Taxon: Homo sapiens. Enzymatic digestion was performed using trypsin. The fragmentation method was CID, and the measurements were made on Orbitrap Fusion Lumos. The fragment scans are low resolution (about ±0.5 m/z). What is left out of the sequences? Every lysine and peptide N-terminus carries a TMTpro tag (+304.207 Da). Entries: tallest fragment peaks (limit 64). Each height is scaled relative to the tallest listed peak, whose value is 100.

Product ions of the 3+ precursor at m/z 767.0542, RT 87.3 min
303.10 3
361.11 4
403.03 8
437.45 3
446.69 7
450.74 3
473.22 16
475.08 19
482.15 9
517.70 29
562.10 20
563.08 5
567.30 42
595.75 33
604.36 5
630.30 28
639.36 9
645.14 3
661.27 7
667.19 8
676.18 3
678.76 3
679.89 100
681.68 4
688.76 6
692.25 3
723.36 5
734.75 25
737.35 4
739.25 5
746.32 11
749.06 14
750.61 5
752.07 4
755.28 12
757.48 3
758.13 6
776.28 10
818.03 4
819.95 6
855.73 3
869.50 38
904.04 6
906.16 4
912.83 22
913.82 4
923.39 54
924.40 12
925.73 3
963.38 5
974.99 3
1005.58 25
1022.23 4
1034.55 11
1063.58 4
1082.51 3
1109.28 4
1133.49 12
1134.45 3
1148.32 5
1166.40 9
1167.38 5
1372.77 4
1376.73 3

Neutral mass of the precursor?
Multiplying (m/z − 1.00728) by 3 gives a neutral mass of 2298.141 Da.

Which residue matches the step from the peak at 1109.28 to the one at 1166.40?
With a residue mass of 57.02, glycine (G) matches the gap of 57.12.

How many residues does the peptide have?
21 residues long.

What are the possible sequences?
GTGGVDTAAVGSVFDVSNADR, probability 0.99

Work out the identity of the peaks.
y3 (361.11), y4 (475.08), y5 (562.10), y6 (661.27), y7 (776.28), y8 (923.39), y10 (1109.28), y11 (1166.40), y15++ (755.28), b5 (676.18), b8 (963.38), b8++ (482.15), b9 (1034.55), b9++ (517.70), b10 (1133.49), b10++ (567.30), b11++ (595.75), b12++ (639.36), b13 (1376.73), b13++ (688.76), b15++ (819.95), b16++ (869.50), b17++ (912.83), b19++ (1005.58), b12-H2O++ (630.30), b13-H2O++ (679.89), b17-H2O++ (904.04), y15-NH3++ or y15-H2O++ (746.32), y5 isotope (563.08), y8 isotope (924.40), b10 isotope (1134.45), y11 isotope (1167.38)

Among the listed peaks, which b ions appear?
b5, b8, b9, b10, b11, b12, b13, b15, b16, b17 and b19.

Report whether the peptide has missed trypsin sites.
It has none.

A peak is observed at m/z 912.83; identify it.
m/z 912.83: b17++, the first 17 residues (GTGGVDTAAVGSVFDVS), charge 2+.